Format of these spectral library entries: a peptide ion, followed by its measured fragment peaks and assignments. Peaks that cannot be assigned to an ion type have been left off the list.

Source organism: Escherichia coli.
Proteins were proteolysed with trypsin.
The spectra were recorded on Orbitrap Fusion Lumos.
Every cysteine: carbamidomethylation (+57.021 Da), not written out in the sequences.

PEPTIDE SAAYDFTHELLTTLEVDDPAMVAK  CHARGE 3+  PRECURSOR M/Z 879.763
159.076 19 b2
201.123 13 y2-17
218.150 27 y2
230.114 23 b3
300.137 14 int PAM
317.218 20 y3
448.259 16 y4
616.348 100 y6
731.375 20 y7
846.401 37 y8
945.469 40 y9
1022.419 36 b9
1074.513 37 y10
1135.501 61 b10
1248.587 36 b11
Assignment confidence: confident, 99%

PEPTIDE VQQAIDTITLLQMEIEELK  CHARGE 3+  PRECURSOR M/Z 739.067
187.144 20 int TI-28
197.128 19 int TI-18
211.108 19 b2-17
215.139 20 int TI
228.134 45 b2
242.150 23 int LQ
243.134 12 int EI
259.092 14 int EE
260.197 32 y2
261.090 12 int ME
313.187 12 int QAI
356.193 21 b3
371.229 15 y3-18
372.177 20 int EIE
389.149 12 int QME
389.239 18 y3
427.229 34 b4
428.213 12 int QAID
500.272 16 y4-18
501.252 20 y4-17
518.282 41 y4
540.314 41 b5
631.367 34 y5
655.340 16 b6
742.398 10 y6-18
756.388 41 b7
760.409 48 y6
851.461 13 b8-18
869.473 14 b8
891.450 100 y7
952.509 39 b9-18
970.520 15 b9
1001.496 24 y8-18
1002.483 51 y8-17
1019.509 77 y8
1132.590 63 y9
1245.676 23 y10
1346.721 36 y11
Assignment confidence: confident, 99%

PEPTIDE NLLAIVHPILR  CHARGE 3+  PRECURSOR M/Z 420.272
157.134 7 int LA-28
175.119 7 y1
185.128 8 int LA
200.139 32 a2
211.144 100 int PI
228.134 4 b2
237.135 5 int VH
249.674 4 y4(2+)
298.213 5 int LLA
318.203 12 y5(2+)
341.219 3 b3
367.738 3 y6(2+)
459.798 5 y8(2+)
481.314 3 y4-17
498.340 44 y4
635.399 17 y5
734.467 11 y6
847.551 6 y7
Assignment confidence: confident, 99%